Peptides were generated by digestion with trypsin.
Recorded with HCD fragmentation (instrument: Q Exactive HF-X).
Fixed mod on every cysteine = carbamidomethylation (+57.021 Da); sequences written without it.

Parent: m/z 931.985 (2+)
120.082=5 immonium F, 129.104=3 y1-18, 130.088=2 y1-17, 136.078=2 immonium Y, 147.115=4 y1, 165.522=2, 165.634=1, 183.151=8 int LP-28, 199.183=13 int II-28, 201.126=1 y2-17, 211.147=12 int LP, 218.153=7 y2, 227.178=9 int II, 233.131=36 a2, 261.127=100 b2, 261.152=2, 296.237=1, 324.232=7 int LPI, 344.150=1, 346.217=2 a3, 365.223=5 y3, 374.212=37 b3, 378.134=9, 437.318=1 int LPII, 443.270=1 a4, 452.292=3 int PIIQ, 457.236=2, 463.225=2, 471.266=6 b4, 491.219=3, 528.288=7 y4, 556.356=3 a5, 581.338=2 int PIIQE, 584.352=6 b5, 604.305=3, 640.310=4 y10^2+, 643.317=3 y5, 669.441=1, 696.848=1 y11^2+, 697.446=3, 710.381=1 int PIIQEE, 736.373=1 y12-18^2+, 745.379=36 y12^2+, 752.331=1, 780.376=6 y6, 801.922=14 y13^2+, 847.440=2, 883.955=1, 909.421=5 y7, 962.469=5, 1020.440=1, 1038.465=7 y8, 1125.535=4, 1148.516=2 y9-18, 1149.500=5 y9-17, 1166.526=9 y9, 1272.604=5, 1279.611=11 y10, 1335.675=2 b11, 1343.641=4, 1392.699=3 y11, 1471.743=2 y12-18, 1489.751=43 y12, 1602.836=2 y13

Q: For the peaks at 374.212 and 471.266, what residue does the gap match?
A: The step is 97.054; proline (P) has residue mass 97.053 and matches it.

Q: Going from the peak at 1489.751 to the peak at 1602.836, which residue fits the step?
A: The gap comes to 113.085. The residue that fits is leucine or isoleucine (L/I), residue mass 113.084.

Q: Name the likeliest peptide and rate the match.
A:
- PYLPIIQEEHDYFAK (prob. 99%)

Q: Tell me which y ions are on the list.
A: y1, y2, y3, y4, y5, y6, y7, y8, y9, y10, y11, y12 and y13.

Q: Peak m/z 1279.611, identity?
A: m/z 1279.611: y10, the last 10 residues (IQEEHDYFAK), charge 1+.